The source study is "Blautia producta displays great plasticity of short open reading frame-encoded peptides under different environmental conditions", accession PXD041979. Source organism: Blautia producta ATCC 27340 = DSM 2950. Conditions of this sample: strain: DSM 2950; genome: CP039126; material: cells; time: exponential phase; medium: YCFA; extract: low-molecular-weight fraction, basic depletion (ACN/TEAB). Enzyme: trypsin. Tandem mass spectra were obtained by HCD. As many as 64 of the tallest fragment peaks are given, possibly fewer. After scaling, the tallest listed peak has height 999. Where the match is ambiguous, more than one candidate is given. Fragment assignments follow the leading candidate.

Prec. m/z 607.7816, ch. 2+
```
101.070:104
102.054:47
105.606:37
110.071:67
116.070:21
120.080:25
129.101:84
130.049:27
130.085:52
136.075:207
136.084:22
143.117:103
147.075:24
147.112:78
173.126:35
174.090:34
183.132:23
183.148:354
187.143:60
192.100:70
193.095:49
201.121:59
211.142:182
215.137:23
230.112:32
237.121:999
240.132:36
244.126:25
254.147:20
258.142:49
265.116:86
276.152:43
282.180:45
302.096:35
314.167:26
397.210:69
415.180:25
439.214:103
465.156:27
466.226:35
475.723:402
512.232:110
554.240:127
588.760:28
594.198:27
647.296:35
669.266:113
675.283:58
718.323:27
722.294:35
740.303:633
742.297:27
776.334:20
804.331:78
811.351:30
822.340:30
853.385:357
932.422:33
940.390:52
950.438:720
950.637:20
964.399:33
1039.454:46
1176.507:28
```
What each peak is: 147.112 [y1 +K] | 276.152 [y2 +E] | 439.214 [y3 +Y] | 554.240 [y4 +D] | 669.266 [y5 +D] | 740.303 [y6 +A] | 853.385 [y7 +L] | 950.438 [y8 +P] | 475.723 [y8^2] | 265.116 [b2 +TY] | 776.334 [b7] | 129.101 [y1-H2O] | 130.085 [y1-NH3] | 258.142 [y2-H2O] | 722.294 [y6-H2O] | 932.422 [y8-H2O] | 237.121 [a2] | 183.148 [int(PL-CO)] | 211.142 [int(PL)] | 282.180 [int(PLA)] | 302.096 [int(ADD)] | 415.180 [int(LADD)] | 465.156 [int(ADDY)] | 512.232 [int(PLADD)] | 102.054 [imm E] | 136.075 [imm Y]
Putative IDs:
* TYPLADDYEK (secure)
Molecular formula: C55H79N11O20
Precursor mass error: -1.3 ppm
Share of listed intensity explained: 76%
Bonds covered: 8 of 9
Source protein: phosphoenolpyruvate carboxykinase (ATP) (GXM18_05225, A0ABX6J4J0)
Taxon: Blautia producta
Residues whose order the peaks leave open: T1-Y2